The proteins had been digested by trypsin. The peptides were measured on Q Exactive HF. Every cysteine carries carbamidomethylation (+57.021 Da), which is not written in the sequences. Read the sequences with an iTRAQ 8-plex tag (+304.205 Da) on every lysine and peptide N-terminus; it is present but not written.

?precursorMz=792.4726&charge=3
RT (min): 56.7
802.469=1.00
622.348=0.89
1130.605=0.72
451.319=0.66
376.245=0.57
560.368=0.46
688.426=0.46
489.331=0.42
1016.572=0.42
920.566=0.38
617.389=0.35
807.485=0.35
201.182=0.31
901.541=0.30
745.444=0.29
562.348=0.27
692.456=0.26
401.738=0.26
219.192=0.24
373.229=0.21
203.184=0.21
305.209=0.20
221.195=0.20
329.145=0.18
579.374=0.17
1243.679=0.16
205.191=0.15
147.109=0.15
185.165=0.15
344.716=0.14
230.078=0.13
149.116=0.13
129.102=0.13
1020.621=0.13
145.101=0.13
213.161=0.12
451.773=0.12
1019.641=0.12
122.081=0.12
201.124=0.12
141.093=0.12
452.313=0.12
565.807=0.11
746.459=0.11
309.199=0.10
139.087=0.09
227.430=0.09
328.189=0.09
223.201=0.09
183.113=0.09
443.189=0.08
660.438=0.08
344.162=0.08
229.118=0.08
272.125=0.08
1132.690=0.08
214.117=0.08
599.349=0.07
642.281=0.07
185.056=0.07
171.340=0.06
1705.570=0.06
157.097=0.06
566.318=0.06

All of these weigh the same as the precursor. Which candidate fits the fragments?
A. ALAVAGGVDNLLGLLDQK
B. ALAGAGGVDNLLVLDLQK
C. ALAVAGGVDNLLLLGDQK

(B)

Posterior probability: 0.99
Assignments:
129.10: internal GV-CO
157.10: internal GV
185.17: internal LV-CO
201.12: internal LD-CO
213.16: internal LV
214.12: internal GGV
229.12: internal LD
230.08: internal DN
272.13: internal GVD
305.21: whole tag
329.15: internal VDN
376.25: b1
451.32: y1
489.33: b2
560.37: b3
562.35: y2-NH3
579.37: y2
617.39: b4
688.43: b5
692.46: y3
745.44: b6
802.47: b7
807.49: y4
901.54: b8
920.57: y5
1016.57: b9
1019.64: y6
1130.61: b10
1243.68: b11